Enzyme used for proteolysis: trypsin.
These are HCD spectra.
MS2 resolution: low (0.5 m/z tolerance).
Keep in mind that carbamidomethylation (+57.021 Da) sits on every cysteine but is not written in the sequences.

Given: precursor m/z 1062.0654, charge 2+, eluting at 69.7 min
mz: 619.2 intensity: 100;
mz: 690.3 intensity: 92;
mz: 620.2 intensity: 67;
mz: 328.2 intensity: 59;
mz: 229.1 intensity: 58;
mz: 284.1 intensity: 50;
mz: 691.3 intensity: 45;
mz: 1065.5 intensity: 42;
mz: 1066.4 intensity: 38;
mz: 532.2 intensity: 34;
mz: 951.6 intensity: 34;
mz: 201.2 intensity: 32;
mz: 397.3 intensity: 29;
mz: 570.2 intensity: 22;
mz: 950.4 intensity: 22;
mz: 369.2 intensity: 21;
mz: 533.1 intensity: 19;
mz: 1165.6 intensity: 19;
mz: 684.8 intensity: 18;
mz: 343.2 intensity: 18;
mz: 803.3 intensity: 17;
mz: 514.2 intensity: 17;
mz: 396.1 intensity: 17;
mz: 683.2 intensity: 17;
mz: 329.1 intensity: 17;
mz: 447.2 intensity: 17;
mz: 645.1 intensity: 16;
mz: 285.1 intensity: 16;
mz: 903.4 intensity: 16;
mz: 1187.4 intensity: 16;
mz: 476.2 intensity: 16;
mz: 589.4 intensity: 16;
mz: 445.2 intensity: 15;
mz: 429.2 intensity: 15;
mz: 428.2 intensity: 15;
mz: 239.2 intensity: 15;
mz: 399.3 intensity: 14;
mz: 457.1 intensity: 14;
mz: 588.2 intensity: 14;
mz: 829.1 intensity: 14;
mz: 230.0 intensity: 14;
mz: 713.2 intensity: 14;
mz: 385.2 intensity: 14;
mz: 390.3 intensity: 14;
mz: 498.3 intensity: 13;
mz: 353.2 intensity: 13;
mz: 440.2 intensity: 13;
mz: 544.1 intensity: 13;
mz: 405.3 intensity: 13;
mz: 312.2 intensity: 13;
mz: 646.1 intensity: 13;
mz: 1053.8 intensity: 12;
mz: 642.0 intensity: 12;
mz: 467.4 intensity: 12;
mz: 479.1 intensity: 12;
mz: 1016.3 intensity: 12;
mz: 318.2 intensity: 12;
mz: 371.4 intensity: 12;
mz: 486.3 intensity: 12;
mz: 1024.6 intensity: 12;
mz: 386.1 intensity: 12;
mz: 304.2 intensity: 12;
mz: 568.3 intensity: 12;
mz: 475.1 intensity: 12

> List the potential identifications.
DIVFGIEQGVDFIAPSFIR 0.99

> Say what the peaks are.
m/z 619.2: y5
m/z 690.3: y6
m/z 328.2: b3
m/z 229.1: b2
m/z 691.3: y6 13C
m/z 1065.5: y9
m/z 532.2: b5
m/z 201.2: a2
m/z 950.4: y8
m/z 803.3: y7
m/z 514.2: b5-H2O
m/z 447.2: a4
m/z 645.1: b6
m/z 457.1: b4-H2O
m/z 475.1: b4

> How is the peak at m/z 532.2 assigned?
m/z 532.2 is due to b5, that is, the first 5 residues (DIVFG), charge 1+.